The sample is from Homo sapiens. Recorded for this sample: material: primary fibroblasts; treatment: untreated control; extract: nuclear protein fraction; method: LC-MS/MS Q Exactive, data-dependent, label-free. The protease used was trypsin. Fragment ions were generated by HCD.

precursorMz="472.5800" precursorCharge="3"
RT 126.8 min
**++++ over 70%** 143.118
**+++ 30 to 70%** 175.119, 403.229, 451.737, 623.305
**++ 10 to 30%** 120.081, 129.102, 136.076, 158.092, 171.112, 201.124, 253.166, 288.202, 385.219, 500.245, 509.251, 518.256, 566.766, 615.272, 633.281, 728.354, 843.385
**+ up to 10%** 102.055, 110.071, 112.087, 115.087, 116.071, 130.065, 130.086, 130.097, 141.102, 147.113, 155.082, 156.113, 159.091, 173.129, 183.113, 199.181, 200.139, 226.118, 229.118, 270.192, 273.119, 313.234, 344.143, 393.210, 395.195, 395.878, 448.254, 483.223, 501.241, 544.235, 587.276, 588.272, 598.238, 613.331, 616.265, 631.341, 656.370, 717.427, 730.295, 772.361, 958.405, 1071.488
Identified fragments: 175.119 y1+, 403.229 y3+, 518.256 y4+, 633.281 y5+, 395.195 y6++, 451.737 y7++, 509.251 y8++, 566.766 y9++, 623.305 y10++, 171.112 b2+, 158.092 y1-NH3+, 273.119 y2-NH3+, 385.219 y3-H2O+, 500.245 y4-H2O+, 615.272 y5-H2O+, 772.361 y6-NH3+, 143.118 a2+, 201.124 internal-LD-CO, 229.118 internal-LD, 270.192 internal-LR, 344.143 internal-LDD, 112.087 imm. R-NH3
Candidate: GLLDDLRN(deam)DLDR
Posterior probability: 90%
Other possibilities: -
Modified residues: deamidation on N8; Calculated monoisotopic mass: 1414.7052 Da; Precursor mass error: +9.1 ppm; Protein match: Cytoskeleton-associated protein 4 (CKAP4, Q07065); Location: 579-590; Organism: Homo sapiens; Residues whose order the peaks leave open: G1-L2, L10-D11